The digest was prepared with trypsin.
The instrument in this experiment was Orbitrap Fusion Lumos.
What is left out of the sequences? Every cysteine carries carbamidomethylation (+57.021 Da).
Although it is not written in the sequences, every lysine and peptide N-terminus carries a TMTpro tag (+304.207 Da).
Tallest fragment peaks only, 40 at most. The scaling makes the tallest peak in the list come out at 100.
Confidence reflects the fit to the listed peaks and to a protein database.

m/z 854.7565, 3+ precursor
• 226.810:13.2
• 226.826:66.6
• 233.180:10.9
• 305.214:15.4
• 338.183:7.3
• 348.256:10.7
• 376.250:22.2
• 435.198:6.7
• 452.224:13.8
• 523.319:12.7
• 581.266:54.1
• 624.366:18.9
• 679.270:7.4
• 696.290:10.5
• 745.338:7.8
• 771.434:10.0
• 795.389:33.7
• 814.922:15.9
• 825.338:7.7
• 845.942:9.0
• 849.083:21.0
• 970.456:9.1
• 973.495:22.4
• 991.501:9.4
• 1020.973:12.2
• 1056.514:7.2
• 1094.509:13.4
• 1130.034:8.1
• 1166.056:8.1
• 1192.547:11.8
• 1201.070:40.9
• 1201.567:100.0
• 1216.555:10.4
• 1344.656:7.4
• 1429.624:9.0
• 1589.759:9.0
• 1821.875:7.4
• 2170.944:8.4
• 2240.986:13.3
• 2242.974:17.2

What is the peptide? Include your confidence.
AFTFSDSSASKEDENYR, 0.99

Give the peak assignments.
* 338.183 = y2
* 452.224 = y3
* 581.266 = y4
* 696.290 = y5
* 825.338 = y6
* 1344.656 = y8
* 1589.759 = y11
* 795.389 = y11(2+)
* 376.250 = b1
* 523.319 = b2
* 624.366 = b3
* 771.434 = b4
* 973.495 = b6
* 991.501 = b13(2+)
* 435.198 = y3-NH3
* 679.270 = y5-NH3
* 348.256 = a1
* 849.083 = p-NH3(3+)
* 305.214 = cleaved tag

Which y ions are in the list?
y2, y3, y4, y5, y6, y8 and y11.